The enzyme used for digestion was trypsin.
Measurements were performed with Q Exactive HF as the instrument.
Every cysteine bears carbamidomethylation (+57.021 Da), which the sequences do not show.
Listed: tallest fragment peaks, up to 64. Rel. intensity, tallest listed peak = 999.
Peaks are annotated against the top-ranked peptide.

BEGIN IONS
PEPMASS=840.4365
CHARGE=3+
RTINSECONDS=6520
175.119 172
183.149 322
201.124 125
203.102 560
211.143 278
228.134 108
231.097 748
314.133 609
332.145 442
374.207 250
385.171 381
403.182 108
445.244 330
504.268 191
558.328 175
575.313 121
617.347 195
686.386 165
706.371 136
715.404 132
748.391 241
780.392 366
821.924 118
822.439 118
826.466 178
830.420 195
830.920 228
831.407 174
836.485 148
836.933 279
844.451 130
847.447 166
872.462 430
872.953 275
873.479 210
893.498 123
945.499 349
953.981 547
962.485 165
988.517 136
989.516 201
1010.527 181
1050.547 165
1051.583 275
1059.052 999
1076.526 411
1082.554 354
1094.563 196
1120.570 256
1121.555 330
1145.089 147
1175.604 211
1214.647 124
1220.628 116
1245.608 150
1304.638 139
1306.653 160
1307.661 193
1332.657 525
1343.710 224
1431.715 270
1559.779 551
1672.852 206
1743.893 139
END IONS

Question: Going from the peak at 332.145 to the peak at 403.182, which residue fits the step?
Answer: Observed 71.037, residue mass 71.037, matched to alanine (A).

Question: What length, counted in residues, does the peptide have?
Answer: It has 23 residues.

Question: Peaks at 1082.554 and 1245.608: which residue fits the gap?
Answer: The two peaks differ by 163.054; this matches tyrosine (Y), residue mass 163.063.

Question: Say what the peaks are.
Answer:
715.404,y6
844.451,y7
945.499,y8
1082.554,y9
1245.608,y10
1332.657,y11
1431.715,y12
1559.779,y14
780.392,y14^2
1672.852,y15
836.933,y15^2
1743.893,y16
872.462,y16^2
953.981,y17^2
1010.527,y18^2
1059.052,y19^2
1094.563,y20^2
1145.089,y21^2
231.097,b2
332.145,b3
403.182,b4
1050.547,y19-NH3^2
314.133,b3-H2O
385.171,b4-H2O
203.102,a2
183.149,int. PL-CO
211.143,int. PL
228.134,int. GAV
374.207,int. PLY
445.244,int. APLY
558.328,int. PLYAL

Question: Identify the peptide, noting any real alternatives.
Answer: TETAPLYALGAVSYHTELLRGEQ (probable, 90%)

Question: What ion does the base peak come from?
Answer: The ion y19^2 accounts for m/z 1059.052: the last 19 residues (PLYALGAVSYHTELLRGEQ), charge 2+.